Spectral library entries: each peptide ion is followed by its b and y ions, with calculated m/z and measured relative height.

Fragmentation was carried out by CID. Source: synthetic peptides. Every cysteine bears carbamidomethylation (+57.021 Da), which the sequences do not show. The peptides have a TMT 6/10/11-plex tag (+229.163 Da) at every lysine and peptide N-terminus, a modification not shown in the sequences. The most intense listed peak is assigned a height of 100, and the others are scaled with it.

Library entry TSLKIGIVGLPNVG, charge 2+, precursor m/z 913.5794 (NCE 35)
386.2034 18 y(4)
418.2499 1 b(2)
499.2875 1 y(5)
531.3340 2 b(3)
586.3943 23 b(7) 2+
635.9286 27 b(8) 2+
655.3774 9 y(7)
664.4393 78 b(9) 2+
720.9813 100 b(10) 2+
768.4614 1 y(8)
769.5078 3 b(11) 2+
825.4828 3 y(9)
826.5292 50 b(12) 2+
876.0634 75 b(13) 2+
888.5919 9 b(4)
1001.6760 11 b(5)
1058.6974 5 b(6)
1171.7815 18 b(7)
1270.8499 22 b(8)
1295.8248 1 y(11)
1327.8713 10 b(9)
1440.9554 52 b(10)
1495.9409 1 y(13)

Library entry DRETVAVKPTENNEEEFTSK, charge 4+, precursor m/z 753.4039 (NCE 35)
345.1971 2 b(1)
376.2757 8 y(1)
451.2507 2 b(6) 2+
453.2783 3 b(8) 3+
463.3078 26 y(2)
501.2982 1 b(2)
519.3118 1 b(10) 3+
562.3260 6 b(11) 3+
564.3555 34 y(3)
600.3403 5 b(12) 3+
638.3546 14 b(13) 3+
671.0176 4 y(13) 3+
679.4138 13 b(8) 2+
681.3688 38 b(14) 3+
711.4238 22 y(4)
724.3830 44 b(15) 3+
731.3885 3 b(4)
767.3972 100 b(16) 3+
816.4200 73 b(17) 3+
827.3939 3 y(12) 2+
830.4570 2 b(5)
840.4664 15 y(5)
842.9854 4 b(11) 2+
850.1025 41 b(18) 3+
879.1132 7 b(19) 3+
889.4728 4 y(19) 3+
900.0068 3 b(12) 2+
901.4941 1 b(6)
957.0283 7 b(13) 2+
969.5090 7 y(6)
1000.5625 1 b(7)
1006.0228 2 y(13) 2+
1021.5496 9 b(14) 2+
1086.0708 12 b(15) 2+
1150.5922 19 b(16) 2+
1224.1263 3 b(17) 2+

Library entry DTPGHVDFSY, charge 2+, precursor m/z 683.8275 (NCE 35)
269.1132 4 y(2)
345.1971 5 b(1)
369.1926 30 b(5) 2+
416.1816 2 y(3)
418.7268 23 b(6) 2+
446.2448 9 b(2)
476.2403 100 b(7) 2+
531.2086 3 y(4)
543.2976 2 b(3)
549.7745 61 b(8) 2+
593.2905 93 b(9) 2+
600.3190 12 b(4)
630.2770 5 y(5)
737.3780 21 b(5)
767.3359 3 y(6)
824.3574 3 y(7)
836.4464 24 b(6)
921.4101 7 y(8)
951.4733 6 b(7)
1022.4578 2 y(9)

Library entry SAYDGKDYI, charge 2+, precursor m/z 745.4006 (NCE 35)
317.2022 3 b(1)
388.2393 4 b(2)
540.8081 5 b(6) 2+
551.3027 6 b(3)
587.3031 5 y(8) 2+
598.3216 100 b(7) 2+
666.3297 50 b(4)
679.8533 22 b(8) 2+
723.3511 16 b(5)
767.4501 1 y(4)
824.4716 37 y(5)
939.4985 5 y(6)
1102.5618 4 y(7)
1173.5989 3 y(8)

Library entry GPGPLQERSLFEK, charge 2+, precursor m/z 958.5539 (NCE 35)
287.1917 8 b(1)
376.2757 50 y(1)
441.2659 11 b(3)
505.3183 19 y(2)
532.8062 7 b(8) 2+
538.3187 2 b(4)
576.3221 3 b(9) 2+
633.3562 9 y(8) 2+
651.4027 14 b(5)
652.3867 24 y(3)
706.3984 17 b(11) 2+
738.4246 16 y(10) 2+
765.4708 14 y(4)
766.9354 9 y(11) 2+
770.9197 72 b(12) 2+
779.4613 40 b(6)
815.4617 100 y(12) 2+
852.5028 31 y(5)
908.5039 55 b(7)
1008.6039 53 y(6)
1064.6050 15 b(8)
1137.6465 10 y(7)
1151.6371 7 b(9)
1264.7211 8 b(10)
1265.7051 15 y(8)
1378.7892 2 y(9)
1411.7896 10 b(11)
1475.8419 12 y(10)
1532.8634 4 y(11)
1540.8322 41 b(12)
1629.9161 14 y(12)

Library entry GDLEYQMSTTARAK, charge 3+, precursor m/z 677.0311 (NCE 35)
287.1917 2 b(1)
302.2106 2 y(3) 2+
376.2757 10 y(1)
388.2530 5 y(5) 2+
402.2186 25 b(2)
438.7769 2 y(6) 2+
447.3128 10 y(2)
482.2929 6 y(7) 2+
515.3027 7 b(3)
547.8131 10 y(8) 2+
603.4139 13 y(3)
611.8424 14 y(9) 2+
644.3453 100 b(4)
693.3741 28 y(10) 2+
757.8954 15 y(11) 2+
775.4988 2 y(5)
791.8903 15 b(12) 2+
807.4086 28 b(5)
814.4374 48 y(12) 2+
827.4088 5 b(13) 2+
871.9509 8 y(13) 2+
876.5464 2 y(6)
935.4672 39 b(6)
963.5784 7 y(7)
1066.5077 6 b(7)
1094.6189 5 y(8)
1153.5397 2 b(8)
1222.6775 3 y(9)

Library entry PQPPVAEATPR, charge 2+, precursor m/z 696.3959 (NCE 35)
272.1717 4 y(2)
373.2194 1 y(3)
444.2565 32 y(4)
455.2816 66 b(2)
469.2587 3 y(9) 2+
552.3343 4 b(3)
573.2991 2 y(5)
644.3362 4 y(6)
649.3871 1 b(4)
743.4046 2 y(7)
748.4555 13 b(5)
819.4926 11 b(6)
840.4574 12 y(8)
937.5101 100 y(9)
948.5352 50 b(7)
1019.5723 10 b(8)
1065.5687 4 y(10)
1120.6200 19 b(9)
1217.6727 6 b(10)

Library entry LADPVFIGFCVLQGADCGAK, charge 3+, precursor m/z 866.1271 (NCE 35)
343.2543 9 b(1)
376.2757 93 y(1)
390.1996 1 y(5) 2+
414.2914 12 b(2)
425.7181 2 y(6) 2+
447.3128 14 y(2)
454.2289 2 y(7) 2+
504.3343 29 y(3)
518.2582 9 y(8) 2+
529.3184 20 b(3)
574.8002 8 y(9) 2+
624.3344 9 y(10) 2+
626.3711 4 b(4)
664.3650 23 y(4)
704.3497 5 y(11) 2+
725.4395 73 b(5)
777.8839 13 y(12) 2+
779.3919 56 y(5)
806.3947 14 y(13) 2+
850.4290 30 y(6)
872.5079 19 b(6)
907.4505 100 y(7)
936.4709 2 y(15) 2+
985.5920 60 b(7)
986.0051 32 y(16) 2+
1034.5315 2 y(17) 2+
1035.5090 22 y(8)
1042.6134 12 b(8)
1092.0449 3 y(18) 2+
1127.5635 6 y(19) 2+
1148.5931 8 y(9)
1189.6819 19 b(9)
1247.6615 2 y(10)
1349.7125 7 b(10)
1407.6921 2 y(11)
1448.7809 10 b(11)
1561.8650 8 b(12)
1689.9236 7 b(13)
1817.9822 2 b(15)

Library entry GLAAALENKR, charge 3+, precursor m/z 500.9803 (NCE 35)
175.1190 18 y(1)
266.6920 7 y(2) 2+
287.1917 7 b(1)
323.7135 100 y(3) 2+
388.2348 7 y(4) 2+
400.2757 11 b(2)
444.7769 7 y(5) 2+
471.3128 18 b(3)
480.2954 7 y(6) 2+
515.8140 14 y(7) 2+
542.3500 43 b(4)
607.8746 18 y(9) 2+
613.3871 93 b(5)
646.4198 4 y(3)
663.9109 75 b(9) 2+
726.4711 29 b(6)
775.4623 4 y(4)
855.5137 32 b(7)
969.5566 4 b(8)

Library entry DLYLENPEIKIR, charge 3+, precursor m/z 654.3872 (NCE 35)
288.2030 2 y(2)
345.1971 15 b(1)
379.7761 18 y(4) 2+
444.2974 5 y(5) 2+
458.2812 12 b(2)
492.8238 29 y(6) 2+
549.8453 65 y(7) 2+
614.3666 14 y(8) 2+
621.3445 100 b(3)
670.9086 6 y(9) 2+
734.4286 20 b(4)
752.4402 15 y(10) 2+
758.5450 6 y(4)
808.9823 35 y(11) 2+
837.4794 22 b(10) 2+
863.4712 41 b(5)
887.5876 5 y(5)
894.0214 24 b(11) 2+
977.5141 19 b(6)
984.6403 13 y(6)
1098.6832 4 y(7)
1203.6095 5 b(8)
1227.7258 2 y(8)
1316.6936 1 b(9)

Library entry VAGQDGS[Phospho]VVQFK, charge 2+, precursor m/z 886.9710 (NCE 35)
329.2386 13 b(1)
376.2757 73 y(1)
400.2757 14 b(2)
457.2972 7 b(3)
523.3442 34 y(2)
537.2833 3 y(7) 2+
585.3558 16 b(4)
594.7968 2 y(8) 2+
651.4027 29 y(3)
658.8261 17 y(9) 2+
687.3368 6 y(10) 2+
700.3827 100 b(5)
722.8553 2 y(11) 2+
750.4711 37 y(4)
757.4042 12 b(6)
849.5396 33 y(5)
924.4025 4 b(7)
1016.5379 4 y(6)
1023.4709 4 b(8)
1073.5593 21 y(7)
1122.5394 15 b(9)
1188.5863 10 y(8)
1250.5979 14 b(10)
1316.6449 5 y(9)
1373.6664 7 y(10)
1397.6664 20 b(11)
1444.7035 8 y(11)